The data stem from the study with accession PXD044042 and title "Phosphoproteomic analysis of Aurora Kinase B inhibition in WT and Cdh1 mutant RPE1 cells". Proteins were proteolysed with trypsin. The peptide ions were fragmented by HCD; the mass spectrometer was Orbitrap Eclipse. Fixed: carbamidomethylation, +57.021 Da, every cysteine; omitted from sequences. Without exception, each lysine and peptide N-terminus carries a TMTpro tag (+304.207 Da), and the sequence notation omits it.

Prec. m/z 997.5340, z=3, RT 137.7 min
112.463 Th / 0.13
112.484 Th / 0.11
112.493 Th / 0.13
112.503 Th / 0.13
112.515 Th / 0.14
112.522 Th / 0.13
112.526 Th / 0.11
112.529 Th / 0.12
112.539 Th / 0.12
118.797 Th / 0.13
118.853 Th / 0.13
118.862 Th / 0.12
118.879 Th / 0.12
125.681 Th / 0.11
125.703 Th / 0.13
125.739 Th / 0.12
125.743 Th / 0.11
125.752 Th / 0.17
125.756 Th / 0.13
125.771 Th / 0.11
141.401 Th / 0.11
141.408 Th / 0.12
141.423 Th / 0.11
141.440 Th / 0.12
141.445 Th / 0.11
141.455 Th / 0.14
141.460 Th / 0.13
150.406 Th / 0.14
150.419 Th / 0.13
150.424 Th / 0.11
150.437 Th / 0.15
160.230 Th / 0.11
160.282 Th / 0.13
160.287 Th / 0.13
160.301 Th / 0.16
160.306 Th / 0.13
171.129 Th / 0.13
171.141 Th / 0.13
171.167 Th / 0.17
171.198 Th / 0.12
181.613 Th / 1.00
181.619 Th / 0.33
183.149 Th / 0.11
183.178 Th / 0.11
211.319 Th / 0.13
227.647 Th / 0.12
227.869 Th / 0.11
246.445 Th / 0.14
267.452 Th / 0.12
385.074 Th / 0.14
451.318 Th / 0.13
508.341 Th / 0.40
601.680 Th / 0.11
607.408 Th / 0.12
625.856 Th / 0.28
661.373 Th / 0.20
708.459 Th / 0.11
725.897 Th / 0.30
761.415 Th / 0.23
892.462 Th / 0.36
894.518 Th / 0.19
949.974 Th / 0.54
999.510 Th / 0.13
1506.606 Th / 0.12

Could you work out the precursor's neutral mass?
The value is 2989.580 Da, the product of (m/z − 1.00728) and 3.

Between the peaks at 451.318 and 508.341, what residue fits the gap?
That is a gap of 57.023, so it matches glycine (G) (residue mass 57.021).

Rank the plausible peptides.
1. RDFIATLEAEAFDDVVGETVGK (0.99)

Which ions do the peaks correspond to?
451.32 (y1) | 508.34 (y2) | 607.41 (y3) | 625.86 (b8++) | 661.37 (b9++) | 708.46 (y4) | 725.90 (b10++) | 761.42 (b11++) | 892.46 (b13++) | 894.52 (y6) | 949.97 (b14++) | 999.51 (b15++)

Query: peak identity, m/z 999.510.
m/z 999.510 is assigned as b15++, that is, the first 15 residues (RDFIATLEAEAFDDV), charge 2+.